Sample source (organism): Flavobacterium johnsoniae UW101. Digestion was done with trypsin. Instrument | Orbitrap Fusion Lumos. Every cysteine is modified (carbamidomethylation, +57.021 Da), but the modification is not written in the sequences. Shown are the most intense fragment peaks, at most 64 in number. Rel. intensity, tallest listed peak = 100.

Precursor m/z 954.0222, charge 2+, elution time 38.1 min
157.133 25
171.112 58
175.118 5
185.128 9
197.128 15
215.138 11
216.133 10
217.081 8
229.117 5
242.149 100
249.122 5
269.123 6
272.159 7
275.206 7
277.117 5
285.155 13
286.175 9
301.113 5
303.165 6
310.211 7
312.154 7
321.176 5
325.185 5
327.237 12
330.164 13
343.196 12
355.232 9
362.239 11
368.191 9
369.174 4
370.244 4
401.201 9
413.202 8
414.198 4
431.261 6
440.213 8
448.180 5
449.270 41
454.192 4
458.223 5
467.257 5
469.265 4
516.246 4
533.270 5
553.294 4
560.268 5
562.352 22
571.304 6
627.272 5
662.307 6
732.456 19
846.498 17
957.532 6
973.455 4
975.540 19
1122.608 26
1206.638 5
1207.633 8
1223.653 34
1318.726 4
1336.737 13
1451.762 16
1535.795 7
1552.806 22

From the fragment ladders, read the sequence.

The precursor sits at m/z 954.0222 with charge 2+, so the neutral mass is 1906.030 Da.

y ions read from the C-terminal end; the starting point is water plus a proton (19.018):
y2 275.206: +256.188 = maybe K + K
y3 362.239: +87.033 = S
y4 449.270: +87.031 = S
y5 562.352: +113.082 = L/I
y7 732.456: +170.104 = maybe A + V, or G + L/I; order not shown
y8 846.498: +114.042 = N
y9 975.540: +129.042 = E
y10 1122.608: +147.068 = F
y11 1223.653: +101.045 = T
y12 1336.737: +113.084 = L/I
y13 1451.762: +115.025 = D
y14 1552.806: +101.044 = T
Last y ion to whole peptide (MH+): 354.23 = an unresolved gap

b-ion series, N-terminus onward, starting at 1.007 (a proton):
b2 171.112: +170.105 = maybe A + V, or G + L/I; order not shown
b3 242.149: +71.037 = A
b4 355.232: +113.083 = L/I
b6 571.304: +216.072 = maybe D + T, or E + S; order not shown

Combined: {170.105}ALTDLTFEN{170.104}LSS{256.188}. These steps give only the mass of each gap. I and L are not distinguished.

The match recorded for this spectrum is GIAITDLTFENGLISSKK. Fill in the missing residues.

- GI: calculated 170.106, observed 170.105
- GL: calculated 170.106, observed 170.104
- KK: calculated 256.190, observed 256.188
Whole peptide: calculated 1906.041 Da, measured 1906.030.

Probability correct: 0.99
Fragment ions:
157.133	int(IA-28)
171.112	b2
185.128	int(IA)
197.128	int(IT-18)
215.138	int(IT)
216.133	int(SK)
217.081	int(TD)
229.117	int(DL)
242.149	b3
249.122	int(TF)
275.206	y2
277.117	int(FE)
285.155	int(NGL)
286.175	int(AIT)
301.113	int(ENG)
303.165	int(SSK)
312.154	int(ITD-18)
327.237	a4
330.164	int(ITD)
355.232	b4
362.239	y3
401.201	int(AITD)
414.198	int(ENGL)
431.261	y4-18
448.180	int(FENG)
449.270	y4
553.294	b6-18
562.352	y5
571.304	b6
732.456	y7
846.498	y8
957.532	y9-18
975.540	y9
1122.608	y10
1206.638	y11-17
1223.653	y11
1318.726	y12-18
1336.737	y12
1451.762	y13
1535.795	y14-17
1552.806	y14